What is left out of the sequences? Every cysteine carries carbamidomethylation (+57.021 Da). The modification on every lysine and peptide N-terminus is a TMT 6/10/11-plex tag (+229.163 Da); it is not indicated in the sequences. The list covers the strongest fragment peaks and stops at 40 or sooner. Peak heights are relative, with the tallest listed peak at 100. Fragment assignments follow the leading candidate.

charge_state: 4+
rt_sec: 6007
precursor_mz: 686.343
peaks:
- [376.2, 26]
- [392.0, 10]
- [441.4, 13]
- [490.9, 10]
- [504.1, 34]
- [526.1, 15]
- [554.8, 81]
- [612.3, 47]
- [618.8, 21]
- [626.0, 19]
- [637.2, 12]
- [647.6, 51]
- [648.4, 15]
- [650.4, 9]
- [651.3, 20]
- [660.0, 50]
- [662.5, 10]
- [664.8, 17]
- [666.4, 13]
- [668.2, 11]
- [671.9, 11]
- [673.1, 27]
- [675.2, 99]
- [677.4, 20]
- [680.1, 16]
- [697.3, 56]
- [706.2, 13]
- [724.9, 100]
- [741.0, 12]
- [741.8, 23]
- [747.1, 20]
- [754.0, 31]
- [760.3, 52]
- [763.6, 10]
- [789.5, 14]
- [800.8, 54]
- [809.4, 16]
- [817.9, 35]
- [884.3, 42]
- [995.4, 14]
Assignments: 376.2 = y1 | 504.1 = y2 | 612.3 = y8^2 | 647.6 = y9^2 | 697.3 = y10^2 | 754.0 = y11^2 | 995.4 = b6 | 675.2 = b9^2 | 724.9 = b10^2 | 760.3 = b11^2 | 666.4 = b9-H2O^2 | 554.8 = y7^2 or b7^2 | 817.9 = y12^2 or b12^2
Candidate: EYTEENIQLVADGCCNLQK [high, 99%]
Formula: C110[13C]8H190N28[15N]2O40S2 | Monoisotopic mass: 2741.3406 Da | Backbone bonds with an ion: 7 of 18 | Species: Mus musculus | Measured neutral mass: 2741.343 Da

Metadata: The sample was sourced from Mus musculus. Protease for the digest: trypsin. Tandem mass spectra were obtained by CID. Fragment masses are of low resolution, good to about 0.5 m/z.